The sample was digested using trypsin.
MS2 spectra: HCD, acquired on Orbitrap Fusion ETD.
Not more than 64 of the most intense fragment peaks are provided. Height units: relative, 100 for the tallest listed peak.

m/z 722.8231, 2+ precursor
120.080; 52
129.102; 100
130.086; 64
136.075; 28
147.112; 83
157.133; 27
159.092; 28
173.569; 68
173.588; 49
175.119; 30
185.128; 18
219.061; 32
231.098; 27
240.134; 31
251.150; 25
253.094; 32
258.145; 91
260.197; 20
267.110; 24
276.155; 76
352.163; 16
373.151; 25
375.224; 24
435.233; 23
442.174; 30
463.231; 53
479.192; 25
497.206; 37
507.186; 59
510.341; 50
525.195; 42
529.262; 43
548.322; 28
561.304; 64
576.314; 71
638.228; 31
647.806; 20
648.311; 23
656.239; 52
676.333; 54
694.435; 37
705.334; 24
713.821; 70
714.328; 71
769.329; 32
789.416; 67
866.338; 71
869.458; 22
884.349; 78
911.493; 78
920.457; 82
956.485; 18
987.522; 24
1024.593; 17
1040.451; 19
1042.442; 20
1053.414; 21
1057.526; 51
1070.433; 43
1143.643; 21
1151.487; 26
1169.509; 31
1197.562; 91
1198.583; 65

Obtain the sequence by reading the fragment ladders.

The precursor, m/z 722.8231 with charge state 2+, has neutral mass 1443.632 Da.

Starting from water plus a proton (19.018), the y series reads from the C-terminus:
y1 147.112: +128.094 = K
y2 276.155: +129.043 = E
y3 375.224: +99.069 = V
y4 561.304: +186.080 = W
y5 676.333: +115.029 = D
y6 789.416: +113.083 = L/I
y7 920.457: +131.041 = M
y8 1057.526: +137.069 = H
Delta mass, final y ion to intact peptide (MH+): 387.11 = residues not identified by this step

b ions in order from the N-terminus, measured from a proton (1.007):
b? 525.195: +524.188 = residues not identified by this step
b? 656.239: +131.044 = M
b? 769.329: +113.090 = L/I
b? 884.349: +115.020 = D
b? 1070.433: +186.084 = W
b? 1169.509: +99.076 = V
What remains between the final b ion and the whole peptide (MH+, less water)? 257.12 = a gap that may be A + W, or E + K, or E + Q (this step gives no order)

The steps fix [gap 387.11]HMLDWVEK, where a mass stands for residues that they leave open. Read L as L or I.

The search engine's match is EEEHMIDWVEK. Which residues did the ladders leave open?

Gap 387.11 -> EEE (387.128)
Peptide mass: 1443.634 Da (calculated).

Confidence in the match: 99%
Peak assignments:
147.112,y1+
276.155,y2+
375.224,y3+
561.304,y4+
676.333,y5+
789.416,y6+
920.457,y7+
1057.526,y8+
529.262,y8++
525.195,b4+
656.239,b5+
769.329,b6+
884.349,b7+
1070.433,b8+
1169.509,b9+
129.102,y1-H2O+
130.086,y1-NH3+
258.145,y2-H2O+
507.186,b4-H2O+
638.228,b5-H2O+
866.338,b7-H2O+
1151.487,b9-H2O+
231.098,a2+
713.821,p-H2O++
267.110,int EH
159.092,immonium W
714.328,p-H2O++ M+1